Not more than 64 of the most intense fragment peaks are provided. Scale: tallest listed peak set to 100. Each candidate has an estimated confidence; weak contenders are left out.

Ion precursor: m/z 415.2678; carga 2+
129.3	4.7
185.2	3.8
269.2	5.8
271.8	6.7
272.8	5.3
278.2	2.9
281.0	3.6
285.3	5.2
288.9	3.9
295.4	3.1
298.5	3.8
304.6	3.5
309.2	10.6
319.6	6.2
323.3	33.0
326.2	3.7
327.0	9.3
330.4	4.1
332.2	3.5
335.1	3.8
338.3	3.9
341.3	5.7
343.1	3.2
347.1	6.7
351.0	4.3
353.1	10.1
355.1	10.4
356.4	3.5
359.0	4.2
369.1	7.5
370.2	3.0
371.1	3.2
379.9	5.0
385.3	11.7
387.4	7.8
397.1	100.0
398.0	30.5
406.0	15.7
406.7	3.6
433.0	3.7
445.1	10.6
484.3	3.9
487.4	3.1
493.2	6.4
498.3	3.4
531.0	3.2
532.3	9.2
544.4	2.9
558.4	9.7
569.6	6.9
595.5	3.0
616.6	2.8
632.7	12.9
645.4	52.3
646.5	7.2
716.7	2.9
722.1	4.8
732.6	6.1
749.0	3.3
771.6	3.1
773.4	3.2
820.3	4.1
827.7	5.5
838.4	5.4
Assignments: y5 (645.4) | y5^2 or b6^2 (323.3) | y4 or b5 (532.3) | precursor-18^2 (406.0) | y5 M+1 (646.5)
Assignment: LALPHLR[+10.0083]
Reliability: less likely, 35%
Other candidates: LALPHIR[+10.0083] (less likely, 35%); ALLFIPR (less likely, 15%)
Observed mass: 828.521 Da

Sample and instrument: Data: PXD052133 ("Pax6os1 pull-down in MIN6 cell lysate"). The sample material stems from Mus musculus. RNA pull-down to identify proteins binding the lncRNA Pax6os1 in the mouse insulinoma beta cell line MIN6. In vitro transcribed aptamer-tagged Pax6os1 or a control Slc16a1 3' UTR RNA was incubated with heavy or light SILAC-labelled MIN6 lysates respectively, and the eluates were mixed and analysed in two replicate sets. Recorded for this sample: strain: MIN6; material: cell lysate; treatment: RNA pull-down; bait: Pax6os1 (heavy) mixed with Slc16a1 3' UTR control (light). Proteins were cut into peptides with trypsin. The measurements used Orbitrap Fusion as the mass spectrometer and CID for fragmentation. MS2 resolution: low (0.5 m/z tolerance).